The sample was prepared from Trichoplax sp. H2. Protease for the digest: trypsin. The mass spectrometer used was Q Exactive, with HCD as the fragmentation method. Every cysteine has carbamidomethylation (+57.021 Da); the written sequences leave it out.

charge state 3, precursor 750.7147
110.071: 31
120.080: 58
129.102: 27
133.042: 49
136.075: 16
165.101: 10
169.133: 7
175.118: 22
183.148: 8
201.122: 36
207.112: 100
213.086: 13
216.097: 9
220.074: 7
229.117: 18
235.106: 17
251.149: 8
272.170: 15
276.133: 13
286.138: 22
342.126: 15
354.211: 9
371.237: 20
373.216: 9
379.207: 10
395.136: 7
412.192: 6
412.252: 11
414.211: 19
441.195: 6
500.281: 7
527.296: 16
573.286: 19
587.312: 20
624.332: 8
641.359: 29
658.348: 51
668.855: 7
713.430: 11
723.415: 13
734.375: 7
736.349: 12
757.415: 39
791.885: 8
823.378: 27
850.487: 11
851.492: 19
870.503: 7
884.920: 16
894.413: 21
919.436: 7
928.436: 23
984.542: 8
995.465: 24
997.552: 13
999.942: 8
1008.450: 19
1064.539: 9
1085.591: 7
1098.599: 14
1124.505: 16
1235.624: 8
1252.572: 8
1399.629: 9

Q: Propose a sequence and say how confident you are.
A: DLGLKNPIFQETASYGHFGR
Posterior probability: 99%

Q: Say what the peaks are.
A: 120.080: imm(F), 201.122: a2+, 110.071: imm(H), 641.359: b6+, 823.378: y7+, 995.465: y9+, 286.138: b3+, 175.118: y1+, 894.413: y8+, 573.286: y5+, 851.492: b8+, 229.117: b2+, 1124.505: y10+, 136.075: imm(Y), 736.349: y6+, 379.207: y3+, 1399.629: y12+, 1252.572: y11+, 624.332: b6-NH3+, 412.192: y7++
Likely interfering peptide: YIHLPVPDEVTNLVASEPVR/3 at m/z 750.07, with 371.237: y3+, 414.211: b3+, 500.281: y4+, 527.296: b4+, 587.312: y5+, 658.348: y6+, 723.415: b6+, 757.415: y7+, 870.503: y8+, 984.542: y9+, 1064.539: b9+, 1085.591: y10+